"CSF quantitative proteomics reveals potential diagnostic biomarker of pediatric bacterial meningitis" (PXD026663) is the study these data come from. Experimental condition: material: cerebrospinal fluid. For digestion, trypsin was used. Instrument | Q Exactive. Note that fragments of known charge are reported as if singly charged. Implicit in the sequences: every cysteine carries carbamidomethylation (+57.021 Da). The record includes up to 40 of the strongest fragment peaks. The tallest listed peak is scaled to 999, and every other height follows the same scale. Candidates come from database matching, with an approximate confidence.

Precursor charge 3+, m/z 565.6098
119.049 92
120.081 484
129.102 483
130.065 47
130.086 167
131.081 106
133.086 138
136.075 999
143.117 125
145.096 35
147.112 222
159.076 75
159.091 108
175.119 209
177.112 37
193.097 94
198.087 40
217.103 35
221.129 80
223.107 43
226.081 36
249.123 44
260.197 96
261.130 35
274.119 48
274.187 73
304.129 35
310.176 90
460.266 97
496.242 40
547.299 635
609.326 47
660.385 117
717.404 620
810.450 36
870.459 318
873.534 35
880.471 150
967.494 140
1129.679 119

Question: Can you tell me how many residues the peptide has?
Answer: The peptide is 15 residues long.

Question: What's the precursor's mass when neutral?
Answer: The expression (m/z − 1.00728) × 3 evaluates to 1693.808 Da.

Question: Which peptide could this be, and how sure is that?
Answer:
1. ASGYTFTSYGISWVR | 0.99

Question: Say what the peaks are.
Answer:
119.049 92 none
120.081 484 imm F
129.102 483 none
130.065 47 none
130.086 167 none
131.081 106 a2
133.086 138 none
136.075 999 imm Y
143.117 125 none
145.096 35 none
147.112 222 none
159.076 75 b2
159.091 108 imm W
175.119 209 y1
177.112 37 none
193.097 94 none
198.087 40 b3-18
217.103 35 none
221.129 80 int. TF-28
223.107 43 none
226.081 36 none
249.123 44 int. TF
260.197 96 none
261.130 35 none
274.119 48 int. SW
274.187 73 y2
304.129 35 none
310.176 90 none
460.266 97 y3
496.242 40 none
547.299 635 y4
609.326 47 none
660.385 117 y5
717.404 620 y6
810.450 36 none
870.459 318 none
873.534 35 none
880.471 150 y7
967.494 140 y8
1129.679 119 none

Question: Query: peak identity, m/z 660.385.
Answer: The signal at m/z 660.385 is annotated y5: the last 5 residues (ISWVR), charge 1+.

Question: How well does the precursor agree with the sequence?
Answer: Since the calculated m/z is 565.6106, the error works out to -1.4 ppm.

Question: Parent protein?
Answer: Immunoglobulin heavy variable 1-18 (IGHV1-18, A0A0C4DH31), residues 43 to 57.

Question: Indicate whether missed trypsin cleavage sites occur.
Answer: It has none.